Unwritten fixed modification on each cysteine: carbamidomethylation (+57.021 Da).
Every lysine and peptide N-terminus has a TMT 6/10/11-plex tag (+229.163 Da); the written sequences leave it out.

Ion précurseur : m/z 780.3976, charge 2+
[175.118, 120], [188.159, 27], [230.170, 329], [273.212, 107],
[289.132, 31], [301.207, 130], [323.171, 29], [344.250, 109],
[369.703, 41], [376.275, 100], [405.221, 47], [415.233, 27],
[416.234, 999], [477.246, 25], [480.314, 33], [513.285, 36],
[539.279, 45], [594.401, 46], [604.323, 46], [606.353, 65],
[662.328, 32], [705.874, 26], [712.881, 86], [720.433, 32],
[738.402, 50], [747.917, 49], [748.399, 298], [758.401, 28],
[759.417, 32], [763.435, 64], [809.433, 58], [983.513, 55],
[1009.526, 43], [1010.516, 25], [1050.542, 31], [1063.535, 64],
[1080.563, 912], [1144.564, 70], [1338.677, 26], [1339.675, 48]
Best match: ADPPQAM[Oxidation]NALMR, firm
Modified residues: oxidation on M7
Molecular formula: C62[13C]4H111N18[15N]O20S2
Theoretical neutral mass: 1558.7799 Da
Intensity explained: 75%
Bond coverage: 7 of 11
Taxon: Mus musculus
What each peak is: {"y1": 175.118, "cleaved tag": 230.170, "a1": 273.212, "y2-NH3": 289.132, "b1": 301.207, "int PPQ": 323.171, "b2": 416.234, "b3": 513.285, "y5": 604.323, "b5": 738.402, "parent-CH4SO^2+": 748.399, "y7-CH4SO": 758.401, "b6": 809.433, "y9-CH4SO": 983.513, "y10-CH4SO": 1080.563, "y10": 1144.564}

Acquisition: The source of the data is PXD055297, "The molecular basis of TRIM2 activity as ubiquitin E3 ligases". Organisms in this study: Homo sapiens and Mus musculus. Lysis, reduction/alkylation, SP3 trypsin digestion, TMT isobaric labelling, pooling, offline high pH reversed-phase fractionation; nanoLC C18 with DDA on Orbitrap Fusion Lumos, positive mode. The sample: method: TMT isobaric labelling, high pH reversed-phase fractionation, nanoLC-MS/MS DDA; fraction: fraction 11. Protease used: trypsin. Which fragmentation method? HCD.